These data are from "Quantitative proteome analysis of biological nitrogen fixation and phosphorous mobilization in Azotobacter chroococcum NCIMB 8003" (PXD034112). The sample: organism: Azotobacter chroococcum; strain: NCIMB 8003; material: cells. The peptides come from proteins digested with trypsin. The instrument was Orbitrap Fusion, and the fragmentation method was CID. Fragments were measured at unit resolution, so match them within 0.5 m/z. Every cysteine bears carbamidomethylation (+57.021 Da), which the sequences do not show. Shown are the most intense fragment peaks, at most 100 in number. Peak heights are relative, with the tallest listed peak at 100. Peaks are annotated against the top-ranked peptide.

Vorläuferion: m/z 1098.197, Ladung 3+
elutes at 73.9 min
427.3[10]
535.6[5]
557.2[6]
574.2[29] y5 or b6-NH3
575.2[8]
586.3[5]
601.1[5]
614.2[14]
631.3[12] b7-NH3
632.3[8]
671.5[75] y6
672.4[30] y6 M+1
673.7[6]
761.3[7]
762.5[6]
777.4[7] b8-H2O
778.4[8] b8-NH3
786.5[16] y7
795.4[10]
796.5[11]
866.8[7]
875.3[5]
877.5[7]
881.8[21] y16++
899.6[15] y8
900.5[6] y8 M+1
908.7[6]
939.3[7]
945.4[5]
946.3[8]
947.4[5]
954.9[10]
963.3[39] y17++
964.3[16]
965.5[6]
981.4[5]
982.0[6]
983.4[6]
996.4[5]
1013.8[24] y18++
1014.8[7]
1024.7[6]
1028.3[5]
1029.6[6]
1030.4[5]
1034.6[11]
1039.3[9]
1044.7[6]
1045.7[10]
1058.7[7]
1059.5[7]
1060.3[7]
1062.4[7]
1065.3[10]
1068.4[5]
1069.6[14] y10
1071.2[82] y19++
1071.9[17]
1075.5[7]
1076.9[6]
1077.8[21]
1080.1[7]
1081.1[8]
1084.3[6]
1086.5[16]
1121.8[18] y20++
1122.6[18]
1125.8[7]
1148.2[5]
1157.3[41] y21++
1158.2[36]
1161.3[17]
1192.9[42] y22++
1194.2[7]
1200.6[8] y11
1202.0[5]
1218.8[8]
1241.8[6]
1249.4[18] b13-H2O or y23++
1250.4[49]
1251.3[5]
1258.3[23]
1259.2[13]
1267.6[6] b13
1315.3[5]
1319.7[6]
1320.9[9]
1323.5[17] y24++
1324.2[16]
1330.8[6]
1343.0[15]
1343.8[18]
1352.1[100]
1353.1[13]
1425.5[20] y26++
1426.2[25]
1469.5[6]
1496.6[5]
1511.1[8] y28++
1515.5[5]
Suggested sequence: QGSGNFGFNAATDTYGDM[Oxidation]IEMGILDPAKVTR
Match confidence: 85%
Other candidates: QGSGNFGFNAATDTYGDMIEM[Oxidation]GILDPAKVTR - 15%
Molecular formula: C141H218N38O49S2
Theoretical neutral mass: 3291.5176 Da
Backbone bonds with an ion: 15 of 30
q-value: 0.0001
Order taken from the database: Q1-S3, G4-N5, F6-G7, F8-N9, G16-E20, G22-I23, P26-R31